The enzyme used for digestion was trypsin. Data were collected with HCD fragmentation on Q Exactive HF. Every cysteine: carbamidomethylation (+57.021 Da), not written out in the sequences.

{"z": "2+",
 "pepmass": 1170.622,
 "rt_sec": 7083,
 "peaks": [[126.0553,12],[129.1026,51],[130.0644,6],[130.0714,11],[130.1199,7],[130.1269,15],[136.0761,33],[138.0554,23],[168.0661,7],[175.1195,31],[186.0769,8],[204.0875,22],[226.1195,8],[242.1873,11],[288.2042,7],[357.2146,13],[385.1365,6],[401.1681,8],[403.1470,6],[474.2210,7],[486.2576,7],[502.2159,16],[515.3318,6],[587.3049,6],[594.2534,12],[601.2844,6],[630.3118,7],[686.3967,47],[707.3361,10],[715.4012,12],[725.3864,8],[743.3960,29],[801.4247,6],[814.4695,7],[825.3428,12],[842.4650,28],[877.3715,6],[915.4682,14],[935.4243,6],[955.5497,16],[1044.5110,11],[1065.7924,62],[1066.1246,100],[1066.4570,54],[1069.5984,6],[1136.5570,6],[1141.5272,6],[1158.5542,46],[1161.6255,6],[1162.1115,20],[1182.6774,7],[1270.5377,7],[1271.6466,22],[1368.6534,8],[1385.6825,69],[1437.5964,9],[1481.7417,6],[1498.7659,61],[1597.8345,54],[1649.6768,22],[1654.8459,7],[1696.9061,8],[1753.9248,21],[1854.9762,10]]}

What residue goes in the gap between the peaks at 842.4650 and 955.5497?
The peaks are 113.0847 apart, matching leucine or isoleucine (L/I) with residue mass 113.0841.

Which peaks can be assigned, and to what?
175.1195: y_1 | 242.1873: b_2 | 288.2042: y_2 | 357.2146: b_3 | 403.1470: int. DETG | 474.2210: int. KDET | 486.2576: b_4 | 515.3318: y_4 | 587.3049: b_5 | 686.3967: y_6 | 715.4012: a_7 | 725.3864: b_7-H2O | 743.3960: b_7 | 801.4247: y_7 | 814.4695: a_8 | 842.4650: b_8 | 915.4682: y_8 | 955.5497: b_9 | 1044.5110: y_9 | 1069.5984: b_10 | 1141.5272: y_10-NH3 | 1158.5542: y_10 | 1162.1115: precursor-NH3 2+ | 1182.6774: b_11 | 1271.6466: y_11 | 1368.6534: y_12-NH3 | 1385.6825: y_12 | 1481.7417: y_13-NH3 | 1498.7659: y_13 | 1597.8345: y_14 | 1654.8459: b_15 | 1696.9061: y_15 | 1753.9248: y_16 | 1854.9762: y_17

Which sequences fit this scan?
#1 LKDETGVVININENDGNNIIR | secure